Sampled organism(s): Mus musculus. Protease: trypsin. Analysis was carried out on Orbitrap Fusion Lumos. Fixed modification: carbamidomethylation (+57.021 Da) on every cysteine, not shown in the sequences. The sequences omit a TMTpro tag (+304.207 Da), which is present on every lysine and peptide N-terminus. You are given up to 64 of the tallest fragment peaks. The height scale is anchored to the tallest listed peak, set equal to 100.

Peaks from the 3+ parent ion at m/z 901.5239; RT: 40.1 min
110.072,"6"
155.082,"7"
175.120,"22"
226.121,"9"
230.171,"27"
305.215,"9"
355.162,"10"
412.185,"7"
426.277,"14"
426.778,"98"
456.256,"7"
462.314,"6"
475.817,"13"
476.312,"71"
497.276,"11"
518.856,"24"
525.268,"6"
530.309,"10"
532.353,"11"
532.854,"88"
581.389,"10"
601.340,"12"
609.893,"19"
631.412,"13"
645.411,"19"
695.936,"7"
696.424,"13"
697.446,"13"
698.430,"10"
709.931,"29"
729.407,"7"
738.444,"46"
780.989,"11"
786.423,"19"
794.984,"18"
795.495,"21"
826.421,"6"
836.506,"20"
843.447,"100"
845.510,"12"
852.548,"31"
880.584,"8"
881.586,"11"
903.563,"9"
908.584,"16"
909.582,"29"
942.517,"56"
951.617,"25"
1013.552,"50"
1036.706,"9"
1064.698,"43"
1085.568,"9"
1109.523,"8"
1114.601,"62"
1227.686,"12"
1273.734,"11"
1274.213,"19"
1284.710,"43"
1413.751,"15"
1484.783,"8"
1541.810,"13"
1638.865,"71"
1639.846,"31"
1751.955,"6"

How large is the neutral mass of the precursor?
2701.550 Da. Working: subtract the proton mass 1.00728 from the m/z, then multiply by 3.

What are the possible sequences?
KDVLPGAEGLTAVGGQAGNLAR (prob. 99%)

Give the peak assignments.
y9 = 843.447, b2^2 = 426.778, b4^2 = 532.854, b3^2 = 476.312, y18 = 1638.865, y12 = 1114.601, y10 = 942.517, y11 = 1013.552, b9^2 = 738.444, b4 = 1064.698, y14 = 1284.710, b2 = 852.548, b8^2 = 709.931, b3 = 951.617, y1 = 175.120, b11-H2O^2 = 836.506, b7^2 = 645.411, b6^2 = 609.893, y8 = 786.423, b10^2 = 794.984, y15 = 1413.751, y17 = 1541.810, y6 = 601.340, y13 = 1227.686, b11^2 = 845.510, y5 = 530.309, int(PGAE) = 355.162, int(PGA) = 226.121, cleaved tag = 305.215, a4 = 1036.706, y16 = 1484.783, int(PG) = 155.082, int(PGAEG) = 412.185, y4-NH3 = 456.256, y7 = 729.407, int(PGAEGL) = 525.268, y9-NH3 = 826.421, y19 = 1751.955

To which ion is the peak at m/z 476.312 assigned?
m/z: 476.312 | Ion: b3^2 | Description: the first 3 residues (KDV), charge 2+

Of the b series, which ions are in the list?
b2, b3, b4, b6, b7, b8, b9, b10 and b11.

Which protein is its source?
ATP-binding cassette sub-family A member 2 (Abca2, P41234), residues 1340 to 1361.